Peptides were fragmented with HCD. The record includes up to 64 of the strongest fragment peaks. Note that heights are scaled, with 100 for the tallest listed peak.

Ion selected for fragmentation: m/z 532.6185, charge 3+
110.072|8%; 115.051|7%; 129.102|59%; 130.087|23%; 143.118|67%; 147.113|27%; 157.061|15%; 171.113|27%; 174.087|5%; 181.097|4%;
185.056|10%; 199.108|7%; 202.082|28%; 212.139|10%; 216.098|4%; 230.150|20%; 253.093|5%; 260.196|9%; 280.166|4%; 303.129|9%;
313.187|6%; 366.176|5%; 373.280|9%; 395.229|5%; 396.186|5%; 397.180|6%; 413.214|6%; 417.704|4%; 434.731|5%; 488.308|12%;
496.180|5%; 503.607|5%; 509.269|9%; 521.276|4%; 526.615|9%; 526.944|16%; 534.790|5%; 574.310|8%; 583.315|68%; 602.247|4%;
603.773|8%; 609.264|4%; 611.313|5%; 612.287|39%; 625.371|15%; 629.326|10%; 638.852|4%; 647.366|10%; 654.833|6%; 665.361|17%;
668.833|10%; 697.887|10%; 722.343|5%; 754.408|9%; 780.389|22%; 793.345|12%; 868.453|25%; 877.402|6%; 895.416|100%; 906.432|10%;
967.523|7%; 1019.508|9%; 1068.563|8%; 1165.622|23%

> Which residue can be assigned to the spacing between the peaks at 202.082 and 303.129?
Gap of 101.047 observed, consistent with residue mass 101.048 for threonine (T).

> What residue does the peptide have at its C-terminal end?
Lysine (K).

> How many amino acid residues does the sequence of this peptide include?
Residue count: 14.

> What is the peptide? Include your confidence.
SNTKPTVNEHDLLK
Assignment confidence: very high, 99%

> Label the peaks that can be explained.
583.32 y10++, 129.10 y1-H2O, 612.29 b11++, 202.08 b2, 147.11 y1, 171.11 internal PT-CO, 868.45 y7, 130.09 y1-NH3, 1165.62 y10, 230.15 internal TK, 526.94 p-NH3+++, 625.37 y5, 488.31 y4, 668.83 b12++, 212.14 internal TK-H2O, 697.89 y12++, 647.37 y11++, 185.06 b2-NH3, 629.33 b6, 303.13 b3, 754.41 y6, 260.20 y2, 373.28 y3, 526.62 p-H2O+++, 1068.56 y9, 574.31 y10-H2O++, 603.77 b11-NH3++, 110.07 imm. H, 967.52 y8, 199.11 internal PT, 413.21 b4-H2O, 313.19 y5++, 496.18 internal NEHD, 253.09 internal HD, 503.61 y13+++, 174.09 a2, 434.73 y7++, 611.31 b6-H2O, 534.79 y9++, 366.18 internal HDL, 638.85 y11-NH3++, 216.10 internal NT, 181.10 internal PT-H2O